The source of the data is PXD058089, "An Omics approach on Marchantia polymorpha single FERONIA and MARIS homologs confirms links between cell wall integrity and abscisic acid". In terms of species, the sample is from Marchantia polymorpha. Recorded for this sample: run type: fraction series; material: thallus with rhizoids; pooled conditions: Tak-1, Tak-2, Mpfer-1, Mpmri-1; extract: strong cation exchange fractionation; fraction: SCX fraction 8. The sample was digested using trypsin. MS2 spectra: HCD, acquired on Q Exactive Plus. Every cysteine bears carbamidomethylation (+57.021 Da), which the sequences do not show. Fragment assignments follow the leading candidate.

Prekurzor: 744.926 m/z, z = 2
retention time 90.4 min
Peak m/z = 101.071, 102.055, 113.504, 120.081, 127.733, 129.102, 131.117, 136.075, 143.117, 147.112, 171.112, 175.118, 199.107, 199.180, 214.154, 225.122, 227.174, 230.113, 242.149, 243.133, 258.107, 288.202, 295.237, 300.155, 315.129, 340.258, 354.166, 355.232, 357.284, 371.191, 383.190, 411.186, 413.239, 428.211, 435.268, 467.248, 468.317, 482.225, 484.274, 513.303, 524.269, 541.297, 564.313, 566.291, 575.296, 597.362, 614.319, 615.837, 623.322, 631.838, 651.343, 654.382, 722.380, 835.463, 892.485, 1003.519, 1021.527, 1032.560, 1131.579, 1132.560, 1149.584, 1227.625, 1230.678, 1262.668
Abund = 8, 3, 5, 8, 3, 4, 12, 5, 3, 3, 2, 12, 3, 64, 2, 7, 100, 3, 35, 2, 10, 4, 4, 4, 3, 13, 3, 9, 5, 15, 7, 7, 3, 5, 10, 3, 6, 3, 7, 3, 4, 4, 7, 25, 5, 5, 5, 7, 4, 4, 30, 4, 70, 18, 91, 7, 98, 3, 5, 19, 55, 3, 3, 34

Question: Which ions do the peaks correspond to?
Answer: immonium Q = 101.07, immonium E = 102.06, immonium F = 120.08, internal GI-CO = 143.12, internal GI = 171.11, y1 = 175.12, a2 = 199.18, internal LQ-CO = 214.15, b2 = 227.17, internal QE-CO = 230.11, internal LQ = 242.15, internal QE = 258.11, y2 = 288.20, internal EGI = 300.16, internal QEG = 315.13, b3 = 340.26, internal LLQ = 355.23, internal LQE = 371.19, internal LQEG = 428.21, y3 = 435.27, b4 = 468.32, internal LLQE = 484.27, y4 = 564.31, y10-H2O²⁺ = 566.29, y10²⁺ = 575.30, b5 = 597.36, y11-NH3²⁺ = 623.32, y11²⁺ = 631.84, y5 = 651.34, b6 = 654.38, y6 = 722.38, y7 = 835.46, y8 = 892.49, y9-H2O = 1003.52, y9 = 1021.53, y10-H2O = 1131.58, y10-NH3 = 1132.56, y10 = 1149.58, y11 = 1262.67

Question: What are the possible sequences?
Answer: LLLQEGIASEFLR
Conf.: very high